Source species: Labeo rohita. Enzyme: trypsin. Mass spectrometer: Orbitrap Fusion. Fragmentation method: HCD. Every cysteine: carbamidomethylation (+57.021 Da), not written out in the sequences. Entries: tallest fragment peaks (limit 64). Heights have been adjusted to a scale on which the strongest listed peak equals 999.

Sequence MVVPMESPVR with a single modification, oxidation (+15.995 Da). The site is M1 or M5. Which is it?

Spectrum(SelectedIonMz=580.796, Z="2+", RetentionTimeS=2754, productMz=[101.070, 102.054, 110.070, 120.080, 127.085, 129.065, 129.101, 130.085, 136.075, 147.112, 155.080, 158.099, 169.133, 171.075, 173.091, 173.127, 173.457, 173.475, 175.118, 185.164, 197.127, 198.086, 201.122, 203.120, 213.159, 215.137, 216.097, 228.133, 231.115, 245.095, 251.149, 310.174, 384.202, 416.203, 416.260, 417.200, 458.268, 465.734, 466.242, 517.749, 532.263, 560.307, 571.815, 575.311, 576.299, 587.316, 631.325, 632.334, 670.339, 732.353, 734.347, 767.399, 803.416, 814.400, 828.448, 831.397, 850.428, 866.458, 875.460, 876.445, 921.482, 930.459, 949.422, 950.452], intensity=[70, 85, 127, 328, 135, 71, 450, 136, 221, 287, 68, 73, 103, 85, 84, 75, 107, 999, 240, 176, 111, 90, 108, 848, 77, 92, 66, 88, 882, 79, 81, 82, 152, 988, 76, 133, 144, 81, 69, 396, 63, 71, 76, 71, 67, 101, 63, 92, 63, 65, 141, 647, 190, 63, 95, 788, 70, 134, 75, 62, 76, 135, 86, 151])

The ion evidence from b2 at 231.115, y7^2 at 416.203 and y7 at 831.397 matches a modified M5 and not a modification on M1. Localized to M5: MVVPM[Oxidation]ESPVR.

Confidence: high, 99%
Peaks accounted for: {"y7^2": 416.20, "b2": 231.12, "a2": 203.12, "y7": 831.40, "y7-CH4SO": 767.40, "y1": 175.12, "y7-CH4SO^2": 384.20, "y4": 458.27, "y6": 734.35, "y8": 930.46, "y5": 587.32, "imm(E)": 102.05, "y8^2": 465.73}